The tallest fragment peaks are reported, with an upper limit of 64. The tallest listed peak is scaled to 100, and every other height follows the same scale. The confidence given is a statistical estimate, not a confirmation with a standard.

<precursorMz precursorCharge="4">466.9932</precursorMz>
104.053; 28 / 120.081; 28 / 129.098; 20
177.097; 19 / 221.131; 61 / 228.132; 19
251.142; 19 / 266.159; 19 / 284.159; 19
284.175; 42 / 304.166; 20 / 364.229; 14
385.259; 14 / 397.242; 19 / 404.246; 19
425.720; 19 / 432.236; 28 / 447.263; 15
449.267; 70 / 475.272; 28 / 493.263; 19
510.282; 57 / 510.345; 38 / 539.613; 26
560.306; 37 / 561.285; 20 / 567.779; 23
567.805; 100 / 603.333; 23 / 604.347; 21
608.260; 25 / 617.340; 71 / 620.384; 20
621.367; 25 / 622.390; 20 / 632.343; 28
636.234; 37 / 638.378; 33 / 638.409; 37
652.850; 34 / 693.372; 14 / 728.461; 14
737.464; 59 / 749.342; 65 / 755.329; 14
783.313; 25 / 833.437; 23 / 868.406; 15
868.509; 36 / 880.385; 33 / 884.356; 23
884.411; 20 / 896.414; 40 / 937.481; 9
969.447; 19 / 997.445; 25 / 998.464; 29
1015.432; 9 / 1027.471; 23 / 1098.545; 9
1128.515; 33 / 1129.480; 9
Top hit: TFDRFC[Carbamidomethyl]GLMVQLLHK - very strong, 99%
Modified residues: carbamidomethylation on C6
Monoisotopic mass: 1863.9488 Da
Precursor error: -2.7 ppm
Share of listed intensity explained: 26%
Cleavages seen: 7 of 14
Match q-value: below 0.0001
Neutral mass: 1863.944 Da
Order not shown by the fragments: T1-F2, D3-G7, H14-K15
Annotation: immonium M at 104.053 | immonium F at 120.081 | a2 at 221.131 | y2 at 284.175 | y4 at 510.345 | y13+++ at 539.613 | y5-NH3 at 621.367 | y5 at 638.409 | y6 at 737.464 | y7 at 868.509 | b7 at 884.356 | b8 at 997.445 | b9 at 1128.515

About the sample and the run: The sample under study is from Homo sapiens. Deep single-shot proteome profiling of a human induced pluripotent stem cell line using a two-meter monolithic silica C18 capillary column without prefractionation. There are no experimental groups; runs appear to be repeated analyses of three samples. Experimental condition: strain: 585A1 induced pluripotent stem cell line; material: cells. The proteins were cleaved with trypsin. The data come from TripleTOF 5600.